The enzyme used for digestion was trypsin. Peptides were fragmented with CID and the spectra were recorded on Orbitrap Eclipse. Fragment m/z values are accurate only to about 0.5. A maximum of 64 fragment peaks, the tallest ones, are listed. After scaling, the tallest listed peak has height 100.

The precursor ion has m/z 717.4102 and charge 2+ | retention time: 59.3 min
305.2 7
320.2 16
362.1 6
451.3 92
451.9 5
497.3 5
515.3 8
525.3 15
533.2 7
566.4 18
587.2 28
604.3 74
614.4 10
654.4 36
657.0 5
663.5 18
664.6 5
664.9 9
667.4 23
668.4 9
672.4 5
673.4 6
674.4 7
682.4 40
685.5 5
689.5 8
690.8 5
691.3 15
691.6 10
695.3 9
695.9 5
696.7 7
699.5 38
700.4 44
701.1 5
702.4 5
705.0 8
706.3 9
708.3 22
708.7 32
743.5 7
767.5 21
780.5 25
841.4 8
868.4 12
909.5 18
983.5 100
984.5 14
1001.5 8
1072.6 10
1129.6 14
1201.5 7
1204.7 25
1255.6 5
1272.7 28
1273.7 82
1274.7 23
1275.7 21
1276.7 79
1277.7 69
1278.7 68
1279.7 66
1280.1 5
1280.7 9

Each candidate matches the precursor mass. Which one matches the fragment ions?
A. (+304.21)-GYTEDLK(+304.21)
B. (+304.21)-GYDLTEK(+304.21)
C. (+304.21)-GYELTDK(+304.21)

Chosen: C ((+304.21)-GYELTDK(+304.21)).

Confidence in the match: 0.99
Peak annotations: 451.3 is y1, 497.3 is a2, 525.3 is b2, 566.4 is y2, 654.4 is b3, 667.4 is y3, 668.4 is y3 13C, 708.7 is prec-18^2+, 767.5 is b4, 780.5 is y4, 868.4 is b5, 909.5 is y5, 983.5 is b6, 984.5 is b6 13C, 1072.6 is y6